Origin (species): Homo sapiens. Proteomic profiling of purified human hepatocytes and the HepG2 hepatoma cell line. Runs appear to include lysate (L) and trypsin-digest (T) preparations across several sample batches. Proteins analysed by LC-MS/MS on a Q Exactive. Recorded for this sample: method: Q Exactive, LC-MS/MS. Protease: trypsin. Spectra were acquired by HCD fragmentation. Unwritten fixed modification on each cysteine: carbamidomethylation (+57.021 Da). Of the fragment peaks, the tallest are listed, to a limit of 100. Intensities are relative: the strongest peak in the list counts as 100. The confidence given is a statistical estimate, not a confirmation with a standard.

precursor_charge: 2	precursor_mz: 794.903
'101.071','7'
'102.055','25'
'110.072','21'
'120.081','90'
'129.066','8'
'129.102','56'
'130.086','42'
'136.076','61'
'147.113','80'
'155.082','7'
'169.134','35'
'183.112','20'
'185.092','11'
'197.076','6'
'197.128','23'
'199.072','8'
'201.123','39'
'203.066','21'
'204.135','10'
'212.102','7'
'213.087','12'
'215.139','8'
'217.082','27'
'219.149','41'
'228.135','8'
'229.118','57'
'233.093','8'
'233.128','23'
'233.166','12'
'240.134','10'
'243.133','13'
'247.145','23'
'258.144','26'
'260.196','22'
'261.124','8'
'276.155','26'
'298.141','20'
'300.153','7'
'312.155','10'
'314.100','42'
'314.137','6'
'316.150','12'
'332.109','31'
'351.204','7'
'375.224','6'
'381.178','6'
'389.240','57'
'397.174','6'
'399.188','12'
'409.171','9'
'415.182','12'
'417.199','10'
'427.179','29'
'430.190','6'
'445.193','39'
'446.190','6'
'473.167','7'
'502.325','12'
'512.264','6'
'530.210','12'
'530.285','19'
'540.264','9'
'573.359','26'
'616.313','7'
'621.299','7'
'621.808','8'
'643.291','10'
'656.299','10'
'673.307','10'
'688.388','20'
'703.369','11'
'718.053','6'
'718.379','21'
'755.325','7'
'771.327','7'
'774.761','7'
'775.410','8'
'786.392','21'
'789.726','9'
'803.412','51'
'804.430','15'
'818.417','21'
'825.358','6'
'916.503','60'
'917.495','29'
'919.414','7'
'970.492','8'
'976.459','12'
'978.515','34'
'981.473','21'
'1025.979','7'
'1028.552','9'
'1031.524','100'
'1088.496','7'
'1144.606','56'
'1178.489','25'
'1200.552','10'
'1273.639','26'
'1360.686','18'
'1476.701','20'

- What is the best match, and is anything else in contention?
  LN[Deamidated]SELDLDDAILEK (confidence 99%)

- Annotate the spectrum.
  imm. E = 102.055, y1-H2O = 129.102, y1-NH3 = 130.086, y1 = 147.113, SE-H2O internal = 199.072, a2 = 201.123, N[Deamidated]S internal = 203.066, EL-CO internal = 215.139, SE internal = 217.082, b2 = 229.118, EL internal = 243.133, y2-H2O = 258.144, y2 = 276.155, b3-H2O = 298.141, DAI internal = 300.153, N[Deamidated]SE-H2O internal = 314.100, b3 = 316.150, N[Deamidated]SE internal = 332.109, y3 = 389.240, LDDA internal = 415.182, a4 = 417.199, b4-H2O = 427.179, b4 = 445.193, y4 = 502.325, b5-H2O = 540.264, y5 = 573.359, b6 = 673.307, y6 = 688.388, b7 = 786.392, y7 = 803.412, y8 = 916.503, y9 = 1031.524, y10 = 1144.606, b11 = 1200.552, y11 = 1273.639, y12 = 1360.686